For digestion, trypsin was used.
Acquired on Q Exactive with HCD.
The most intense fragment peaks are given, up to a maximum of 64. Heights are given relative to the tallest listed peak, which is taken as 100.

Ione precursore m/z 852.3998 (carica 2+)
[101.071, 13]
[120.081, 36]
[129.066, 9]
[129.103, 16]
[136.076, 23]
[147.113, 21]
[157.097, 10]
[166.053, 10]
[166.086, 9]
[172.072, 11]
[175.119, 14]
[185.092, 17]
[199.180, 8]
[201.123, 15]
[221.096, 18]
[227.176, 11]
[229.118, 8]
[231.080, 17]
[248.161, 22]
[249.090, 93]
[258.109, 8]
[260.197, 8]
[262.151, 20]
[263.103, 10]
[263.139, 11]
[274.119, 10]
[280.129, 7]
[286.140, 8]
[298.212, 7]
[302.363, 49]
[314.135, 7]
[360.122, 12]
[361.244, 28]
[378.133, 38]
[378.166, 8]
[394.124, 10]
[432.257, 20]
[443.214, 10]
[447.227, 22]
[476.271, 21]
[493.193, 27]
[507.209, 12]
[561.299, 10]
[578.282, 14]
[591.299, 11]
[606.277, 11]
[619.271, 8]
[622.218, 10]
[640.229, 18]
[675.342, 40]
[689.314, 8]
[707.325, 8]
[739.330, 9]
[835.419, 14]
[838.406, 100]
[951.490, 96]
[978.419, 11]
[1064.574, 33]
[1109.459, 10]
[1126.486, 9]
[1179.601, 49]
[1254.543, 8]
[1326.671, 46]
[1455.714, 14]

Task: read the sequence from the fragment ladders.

The precursor at m/z 852.3998, charge 2+, has a neutral mass of 1702.785 Da.

y series, C-terminal residue first, counted from water plus a proton (19.018):
y1 175.119: +156.101 = R
y2 262.151: +87.032 = S
y4 432.257: +170.106 = a gap that fits A + V, or G + L/I (order open)
y5 561.299: +129.042 = E
y6 675.342: +114.043 = N
y7 838.406: +163.064 = Y
y8 951.490: +113.084 = L/I
y9 1064.574: +113.084 = L/I
y10 1179.601: +115.027 = D
y11 1326.671: +147.070 = F
y12 1455.714: +129.043 = E
MH+ exceeds the last y ion by 248.08, corresponding to a gap that fits M(+15.99) + T (order open)

b ions, from the N-terminus, starting at a proton (1.007):
b2 249.090: +248.083 = a gap that fits M(+15.99) + T (order open)
b3 378.133: +129.043 = E
b5 640.229: +262.096 = a gap that fits D + F, or M + M (order open)

Combined: [248.083]EFDLLYNE[170.106]SR. These steps give only the mass of each gap. L stands for leucine or isoleucine, which have the same mass.

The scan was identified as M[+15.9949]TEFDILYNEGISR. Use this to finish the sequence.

248.083 = M[+15.9949]T (calculated 248.083)
170.106 = GI (calculated 170.106)
The peptide's calculated mass is 1702.787 Da.

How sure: 0.99
Ion assignments:
120.081: imm F
136.076: imm Y
175.119: y1
185.092: b2-CH4SO
199.180: int(IL-CO)
201.123: int(IS)
221.096: a2
227.176: int(IL)
229.118: int(DI)
231.080: b2-H2O
249.090: b2
262.151: y2
263.103: int(FD)
314.135: b3-CH4SO
360.122: b3-H2O
378.133: b3
378.166: int(TEF)
432.257: y4
493.193: int(TEFD)
561.299: y5
622.218: b5-H2O
640.229: b5
675.342: y6
689.314: b6-CH4SO
838.406: y7
951.490: y8
1064.574: y9
1126.486: b9-NH3
1179.601: y10
1254.543: b10-H2O
1326.671: y11
1455.714: y12